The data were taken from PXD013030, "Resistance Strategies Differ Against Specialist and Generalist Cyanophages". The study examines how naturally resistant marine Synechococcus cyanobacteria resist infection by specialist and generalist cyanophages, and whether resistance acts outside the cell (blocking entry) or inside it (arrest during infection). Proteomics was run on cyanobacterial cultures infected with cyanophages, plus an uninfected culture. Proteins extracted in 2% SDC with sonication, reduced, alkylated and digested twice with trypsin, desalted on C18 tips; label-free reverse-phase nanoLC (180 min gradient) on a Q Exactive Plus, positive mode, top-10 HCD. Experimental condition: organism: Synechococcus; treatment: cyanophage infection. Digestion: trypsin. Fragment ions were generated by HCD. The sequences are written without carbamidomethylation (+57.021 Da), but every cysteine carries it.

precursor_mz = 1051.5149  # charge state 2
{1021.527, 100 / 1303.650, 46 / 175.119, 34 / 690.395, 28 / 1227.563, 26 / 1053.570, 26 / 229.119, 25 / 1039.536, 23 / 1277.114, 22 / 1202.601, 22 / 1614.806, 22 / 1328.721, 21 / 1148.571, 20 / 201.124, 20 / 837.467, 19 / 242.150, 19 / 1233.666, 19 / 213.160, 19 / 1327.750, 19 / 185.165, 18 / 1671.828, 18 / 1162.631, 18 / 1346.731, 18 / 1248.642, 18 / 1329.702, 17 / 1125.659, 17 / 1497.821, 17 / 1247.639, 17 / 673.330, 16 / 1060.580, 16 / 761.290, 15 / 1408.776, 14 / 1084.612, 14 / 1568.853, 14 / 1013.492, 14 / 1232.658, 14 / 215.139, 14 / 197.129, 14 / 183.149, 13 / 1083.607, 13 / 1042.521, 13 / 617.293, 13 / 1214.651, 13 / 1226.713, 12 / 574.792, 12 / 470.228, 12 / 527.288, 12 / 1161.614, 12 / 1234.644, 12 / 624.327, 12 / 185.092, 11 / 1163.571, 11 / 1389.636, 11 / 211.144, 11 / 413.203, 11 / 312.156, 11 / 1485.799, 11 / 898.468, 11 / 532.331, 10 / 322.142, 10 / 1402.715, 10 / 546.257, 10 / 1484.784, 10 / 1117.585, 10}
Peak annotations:
175.119 y1 +R
690.395 y6
837.467 y7 +F
1039.536 y8 +W(+15.99)
1202.601 y9 +Y
1303.650 y10 +T
1402.715 y11 +V
1614.806 y13 +PD
1671.828 y14 +G
229.119 b2 +VE
1021.527 y8-H2O
312.156 b3-H2O
413.203 b4-H2O
470.228 b5-H2O
201.124 a2
1042.521 prec-H2O++
Best match: VETTGPDVTYW(+15.99)FGPFLTR, probability 0.90
Modifications: oxidation on W11 | Molecular formula: C99H140N22O29 | Precursor mass error: -0.2 ppm | Cleavages seen: 10 of 17 | Neutral mass: 2101.015 Da